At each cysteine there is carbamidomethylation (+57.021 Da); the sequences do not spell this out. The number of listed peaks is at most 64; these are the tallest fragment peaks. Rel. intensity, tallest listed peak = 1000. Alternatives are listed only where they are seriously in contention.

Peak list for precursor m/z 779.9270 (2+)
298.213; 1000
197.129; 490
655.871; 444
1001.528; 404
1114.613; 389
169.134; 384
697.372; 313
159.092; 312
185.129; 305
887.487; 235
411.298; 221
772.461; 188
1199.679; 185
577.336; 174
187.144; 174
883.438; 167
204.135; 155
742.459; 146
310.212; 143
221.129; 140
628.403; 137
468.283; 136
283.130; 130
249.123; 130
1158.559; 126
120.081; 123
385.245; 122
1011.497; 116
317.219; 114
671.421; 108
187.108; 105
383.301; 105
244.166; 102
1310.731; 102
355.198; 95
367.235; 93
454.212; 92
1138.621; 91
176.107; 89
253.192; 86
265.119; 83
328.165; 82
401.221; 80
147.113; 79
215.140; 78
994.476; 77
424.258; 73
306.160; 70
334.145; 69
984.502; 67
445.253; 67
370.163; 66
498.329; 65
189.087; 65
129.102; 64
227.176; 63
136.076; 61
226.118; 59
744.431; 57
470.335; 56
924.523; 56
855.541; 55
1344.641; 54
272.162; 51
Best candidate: FTPVINN[+0.9840]GSPTILGK - secure, 99%
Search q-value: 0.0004 | Order not shown by the fragments: F1-T2, P3-V4, G8-S9, P10-I12
Peak identities: 120.081 (imm. F), 129.102 (y1-18), 147.113 (y1), 187.108 (y2-17), 204.135 (y2), 221.129 (a2), 249.123 (b2), 310.212 (internal-PVI), 317.219 (y3), 328.165 (b3-18), 385.245 (internal-TILG), 424.258 (internal-PVIN), 628.403 (y6), 655.871 (y13^2), 772.461 (y8), 887.487 (y9), 984.502 (y10-17), 1001.528 (y10), 1114.613 (y11), 1310.731 (y13)

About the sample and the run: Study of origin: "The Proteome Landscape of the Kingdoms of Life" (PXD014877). Experimental condition: organism: Gallus gallus; fraction: high-pH fraction 7. Proteins were proteolysed with trypsin. Acquisition details: instrument Q Exactive, fragmentation HCD.